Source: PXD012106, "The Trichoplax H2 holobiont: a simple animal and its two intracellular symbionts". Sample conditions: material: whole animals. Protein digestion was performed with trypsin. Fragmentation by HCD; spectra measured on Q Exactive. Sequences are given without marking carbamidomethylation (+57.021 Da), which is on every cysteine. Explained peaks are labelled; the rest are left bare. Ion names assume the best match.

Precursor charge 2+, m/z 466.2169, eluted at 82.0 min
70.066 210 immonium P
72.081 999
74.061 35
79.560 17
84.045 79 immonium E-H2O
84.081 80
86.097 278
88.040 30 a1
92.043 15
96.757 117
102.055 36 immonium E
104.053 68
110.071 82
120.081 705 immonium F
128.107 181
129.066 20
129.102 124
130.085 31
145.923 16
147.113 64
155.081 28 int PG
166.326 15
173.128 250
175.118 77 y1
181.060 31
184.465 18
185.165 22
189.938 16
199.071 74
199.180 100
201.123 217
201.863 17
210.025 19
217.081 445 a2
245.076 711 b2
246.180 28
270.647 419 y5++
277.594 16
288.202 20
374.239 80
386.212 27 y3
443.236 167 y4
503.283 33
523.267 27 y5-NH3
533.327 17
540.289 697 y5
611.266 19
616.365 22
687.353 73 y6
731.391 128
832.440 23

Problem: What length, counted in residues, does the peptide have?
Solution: The peptide is 8 residues long.

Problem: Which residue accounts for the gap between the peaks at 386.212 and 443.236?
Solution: With a residue mass of 57.021, glycine (G) matches the gap of 57.024.

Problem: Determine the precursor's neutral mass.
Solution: Take the m/z, subtract 1.00728, multiply what remains by 2, and you get 930.419 Da.

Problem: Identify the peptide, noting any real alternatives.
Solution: DEFPGPNR (confident, 99%)
Apparently also in the isolation window: VTDLEGAVK/2 at m/z 466.26, with y1 at 147.113, b2 at 201.123, y2 at 246.180, y4 at 374.239, y5 at 503.283, y6 at 616.365, y7 at 731.391, y8 at 832.440